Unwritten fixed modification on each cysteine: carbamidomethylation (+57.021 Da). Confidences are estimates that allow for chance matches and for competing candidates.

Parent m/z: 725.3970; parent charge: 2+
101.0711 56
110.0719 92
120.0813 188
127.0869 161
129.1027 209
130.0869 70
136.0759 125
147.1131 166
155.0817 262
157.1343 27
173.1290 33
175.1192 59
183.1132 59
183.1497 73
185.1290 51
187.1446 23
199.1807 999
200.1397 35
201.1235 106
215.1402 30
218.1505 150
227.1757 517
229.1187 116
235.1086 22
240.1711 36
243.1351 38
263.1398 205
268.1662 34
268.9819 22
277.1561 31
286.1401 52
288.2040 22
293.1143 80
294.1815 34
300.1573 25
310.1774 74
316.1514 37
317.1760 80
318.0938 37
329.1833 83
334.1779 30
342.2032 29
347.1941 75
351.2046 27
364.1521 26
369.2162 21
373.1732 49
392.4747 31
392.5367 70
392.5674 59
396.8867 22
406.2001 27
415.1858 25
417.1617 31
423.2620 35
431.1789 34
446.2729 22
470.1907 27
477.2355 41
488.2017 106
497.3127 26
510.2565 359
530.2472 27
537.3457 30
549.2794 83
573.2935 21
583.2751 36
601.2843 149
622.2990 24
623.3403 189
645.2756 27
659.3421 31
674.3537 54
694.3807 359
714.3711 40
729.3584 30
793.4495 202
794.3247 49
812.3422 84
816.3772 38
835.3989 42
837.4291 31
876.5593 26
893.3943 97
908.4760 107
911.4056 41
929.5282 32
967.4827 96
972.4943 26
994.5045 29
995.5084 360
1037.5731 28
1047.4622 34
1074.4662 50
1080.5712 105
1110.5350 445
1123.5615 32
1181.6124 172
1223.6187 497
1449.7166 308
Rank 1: LLLDSDVALYEAK 0.99
Modified residues: none | Molecular formula: C66H108N14O22 | Theoretical neutral mass: 1448.7763 Da | Precursor error: +2.2 ppm | Cleavages seen: 11 of 12 | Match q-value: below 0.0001
Annotation:
y1 147.11
y2 218.15
y3 347.19
y4 510.26
y5 623.34
y6 694.38
y7 793.45
y8 908.48
y9 995.51
y10 1110.54
y11 1223.62
b2 227.18
y1-18 129.10
y1-17 130.09
y2-18 200.14
y2-17 201.12
y3-18 329.18
a2 199.18
int. AL-28 157.13
int. AL 185.13
int. LD 229.12
int. LY 277.16
int. DVA 286.14
int. YE 293.11
int. LDS 316.15
int. DSD 318.09
int. LLD 342.20
int. YEA 364.15
int. SDVA 373.17
int. LYE 406.20
int. DSDV 417.16
int. LDSD 431.18
int. ALYE 477.24
immonium Y 136.08

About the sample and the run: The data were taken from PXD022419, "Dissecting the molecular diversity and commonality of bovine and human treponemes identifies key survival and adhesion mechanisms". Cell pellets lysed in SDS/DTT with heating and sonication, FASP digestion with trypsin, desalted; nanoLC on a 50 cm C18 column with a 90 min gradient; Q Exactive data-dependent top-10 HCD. Experimental condition: organism: Treponema phagedenis; material: cell pellet. Digestion was done with trypsin. Measurements were performed with Q Exactive as the instrument.